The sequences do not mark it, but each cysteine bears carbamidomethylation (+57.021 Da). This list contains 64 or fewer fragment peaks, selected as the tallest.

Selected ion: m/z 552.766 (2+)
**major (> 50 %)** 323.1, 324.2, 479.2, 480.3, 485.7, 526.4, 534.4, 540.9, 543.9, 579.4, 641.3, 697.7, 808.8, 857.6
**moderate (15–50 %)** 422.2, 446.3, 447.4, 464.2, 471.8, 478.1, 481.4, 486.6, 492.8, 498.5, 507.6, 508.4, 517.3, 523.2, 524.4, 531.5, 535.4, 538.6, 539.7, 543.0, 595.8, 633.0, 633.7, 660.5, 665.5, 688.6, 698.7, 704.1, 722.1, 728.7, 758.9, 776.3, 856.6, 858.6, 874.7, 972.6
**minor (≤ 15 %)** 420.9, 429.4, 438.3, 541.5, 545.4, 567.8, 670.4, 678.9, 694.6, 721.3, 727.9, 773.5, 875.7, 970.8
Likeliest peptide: LDPSIDSLMN - tentative, 50%
Fragment assignments:
y5: 579.4
b6: 641.3
b5: 526.4
precursor-H2O 2+: 543.9
y4: 464.2
b9: 972.6
b5-H2O: 508.4
y4-H2O: 446.3

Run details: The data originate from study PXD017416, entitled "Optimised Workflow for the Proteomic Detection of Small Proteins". Organism of origin: Bacillus subtilis subsp. subtilis str. 168. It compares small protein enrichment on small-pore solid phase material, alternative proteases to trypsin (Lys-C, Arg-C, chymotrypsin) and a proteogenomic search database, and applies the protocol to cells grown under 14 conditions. Protease for the digest: trypsin. MS2 fragmentation method: CID. Fragments were measured at unit resolution, so match them within 0.5 m/z.